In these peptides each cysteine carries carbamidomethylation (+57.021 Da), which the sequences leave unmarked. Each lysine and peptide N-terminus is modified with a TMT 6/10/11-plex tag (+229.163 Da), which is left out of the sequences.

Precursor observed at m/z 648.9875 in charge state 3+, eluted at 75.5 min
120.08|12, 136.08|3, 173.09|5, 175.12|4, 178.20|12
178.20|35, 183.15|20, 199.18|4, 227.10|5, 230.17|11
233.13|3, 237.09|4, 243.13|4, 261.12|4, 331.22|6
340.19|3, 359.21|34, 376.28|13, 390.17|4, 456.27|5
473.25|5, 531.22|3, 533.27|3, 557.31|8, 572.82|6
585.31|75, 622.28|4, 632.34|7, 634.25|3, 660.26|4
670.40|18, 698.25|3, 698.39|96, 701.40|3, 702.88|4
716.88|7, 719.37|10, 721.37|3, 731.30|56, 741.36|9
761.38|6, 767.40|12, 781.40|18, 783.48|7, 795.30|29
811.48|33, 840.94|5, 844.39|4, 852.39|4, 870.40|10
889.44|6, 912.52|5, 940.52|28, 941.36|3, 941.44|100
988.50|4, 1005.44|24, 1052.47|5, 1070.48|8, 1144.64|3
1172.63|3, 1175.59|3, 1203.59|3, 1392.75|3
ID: EPELLEPIPYEFM[Oxidation]A + a sodium ion in place of a proton (+21.982 Da) (site open)
ID confidence: 0.90
Source protein: Large ribosomal subunit protein eL21 (Rpl21, O09167) | Residues: 147-160 | Precursor neutral mass: 1943.941 Da
Marked peaks:
  120.08 imm(F)
  136.08 imm(Y)
  173.09 y2-CH4SO
  227.10 int(PE)
  230.17 whole tag
  233.13 int(PY-CO)
  237.09 y2
  243.13 int(EL)
  261.12 int(PY)
  331.22 a1
  340.19 int(PEL)
  359.21 b1
  456.27 b2
  557.31 a3
  585.31 b3
  622.28 int(PIPYE[Cation:Na])
  634.25 y5-CH4SO
  670.40 a4
  698.25 y5
  698.39 b4
  731.30 y6-CH4SO
  783.48 a5
  795.30 y6
  811.48 b5
  844.39 y7-CH4SO
  912.52 a6
  940.52 b6
  941.44 y8-CH4SO
  1005.44 y8
  1070.48 y9-CH4SO
  1392.75 b10-H2O

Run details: Sample: Mus musculus. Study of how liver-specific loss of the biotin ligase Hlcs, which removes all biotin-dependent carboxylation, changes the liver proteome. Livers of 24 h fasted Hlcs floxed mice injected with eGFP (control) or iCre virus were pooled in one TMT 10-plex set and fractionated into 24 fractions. The sample: run type: fraction series; material: liver; genotype: Hlcs floxed; time: 24 h fasted; tmt mix: eGFP-injected control and iCre-injected Hlcs liver knockout; fraction: 20. Cleavage enzyme: trypsin. Spectra from Orbitrap Fusion Lumos, fragmentation method HCD.